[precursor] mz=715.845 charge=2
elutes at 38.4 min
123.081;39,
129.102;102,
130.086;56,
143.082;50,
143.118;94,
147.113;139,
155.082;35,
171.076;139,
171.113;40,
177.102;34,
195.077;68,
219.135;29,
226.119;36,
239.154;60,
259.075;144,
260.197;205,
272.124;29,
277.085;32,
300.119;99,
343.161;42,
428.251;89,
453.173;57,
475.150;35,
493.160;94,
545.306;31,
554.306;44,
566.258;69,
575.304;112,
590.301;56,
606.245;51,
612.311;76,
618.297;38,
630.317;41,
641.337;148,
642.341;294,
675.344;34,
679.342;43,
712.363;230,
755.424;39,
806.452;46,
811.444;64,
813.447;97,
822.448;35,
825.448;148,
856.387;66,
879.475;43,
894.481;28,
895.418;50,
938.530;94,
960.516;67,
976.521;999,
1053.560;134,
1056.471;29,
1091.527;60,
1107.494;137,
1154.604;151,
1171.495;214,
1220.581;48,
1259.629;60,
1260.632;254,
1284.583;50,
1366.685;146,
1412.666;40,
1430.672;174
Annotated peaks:
147.113	y1 +K
260.197	y2 +I
575.304	y5 +AED
712.363	y6 +H
825.448	y7 +L
938.530	y8 +L
1053.560	y9 +D
1154.604	y10 +T
277.085	b2 +(ac)-SM(ox)
493.160	b4 +TD
606.245	b5 +L
856.387	b7 +LH
1056.471	b9 +AE
1171.495	b10 +D
1284.583	b11 +I
129.102	y1-H2O
130.086	y1-NH3
259.075	b2-H2O
475.150	b4-H2O
1107.494	b10-CH4SO
1220.581	b11-CH4SO
453.173	internal-HAED
Candidate: (ac)-SM(ox)TDLLHAEDIK
P(correct): 0.99
Modified residues: acetylation on the N-terminus and oxidation on M2 | Calculated monoisotopic mass: 1429.6759 Da | Intensity explained: 37% | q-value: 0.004 | Protein: Parvalbumin (PVALB, A0A8C6E9W2) | Residues: 2-13 | Order not shown by the fragments: S1-M2, A8-E9

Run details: Palaeoproteomic (ZooMS and shotgun LC-MS/MS) study of the Pleistocene faunal assemblage from a cave on the Tibetan Plateau, used to identify animal taxa and a hominin rib and to study Denisovan subsistence. Modern reference bones of mammal species living in or around the Tibetan Plateau were analysed by LC-MS/MS to build a collagen peptide reference database for taxonomic identification. Bone powder (10-30 mg) extracted with ammonium bicarbonate at 65 °C and/or HCl demineralization, trypsin digestion, C18 ZipTip clean-up; EASY-nLC 1200, 77 min gradient, Orbitrap Exploris 480, data-dependent HCD MS/MS. Sample details: material: bone; setting: modern reference specimen. Cleavage enzyme: trypsin. Data were collected on Orbitrap Exploris 480.